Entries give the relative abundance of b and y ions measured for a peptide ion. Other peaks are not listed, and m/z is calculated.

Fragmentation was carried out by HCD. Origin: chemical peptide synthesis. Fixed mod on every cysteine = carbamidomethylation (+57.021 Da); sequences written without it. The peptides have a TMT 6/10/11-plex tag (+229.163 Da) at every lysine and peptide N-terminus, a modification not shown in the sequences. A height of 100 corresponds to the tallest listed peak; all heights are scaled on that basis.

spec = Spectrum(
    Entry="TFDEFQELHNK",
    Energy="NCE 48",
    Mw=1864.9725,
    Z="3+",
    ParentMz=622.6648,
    mz=[314.192, 331.218, 376.276, 478.286, 490.319, 593.313, 627.378, 722.356, 740.462, 869.424, 997.483, 1126.525],
    I=[9, 21, 36, 15, 63, 100, 15, 80, 2, 16, 8, 4],
    ann=["y3(2+)", "b1", "y1", "b2", "y2", "b3", "y3", "b4", "y4", "b5", "b6", "b7"]
)

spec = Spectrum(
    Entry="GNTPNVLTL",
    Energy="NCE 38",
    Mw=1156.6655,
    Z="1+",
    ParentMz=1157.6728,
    mz=[233.150, 287.192, 401.235, 502.282, 599.335, 656.398, 713.378, 812.446, 925.530, 1026.578],
    I=[4, 24, 81, 98, 3, 2, 100, 45, 17, 4],
    ann=["y2", "b1", "b2", "b3", "b4", "y6", "b5", "b6", "b7", "b8"]
)

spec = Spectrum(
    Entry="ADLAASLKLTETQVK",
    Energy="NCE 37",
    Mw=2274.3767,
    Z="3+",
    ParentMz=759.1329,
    mz=[301.207, 376.276, 416.234, 475.344, 529.318, 600.355, 603.403, 614.887, 702.945, 704.450, 721.953, 758.425, 786.474, 803.003, 833.493, 836.998, 838.522, 871.509, 874.040, 901.027, 930.582, 934.541, 950.561, 988.096, 1047.625],
    I=[18, 65, 59, 18, 18, 24, 12, 53, 12, 29, 12, 100, 29, 12, 12, 12, 12, 6, 12, 24, 29, 29, 18, 12, 18],
    ann=["b1", "y1", "b2", "y2", "b3", "b4", "y3", "b8(2+)", "y8(2+)", "y4", "b10(2+)", "b6", "b11(2+)", "y10(2+)", "y5", "b12(2+)", "y11(2+)", "b7", "y12(2+)", "b13(2+)", "y13(2+)", "y6", "b14(2+)", "y14(2+)", "y7"]
)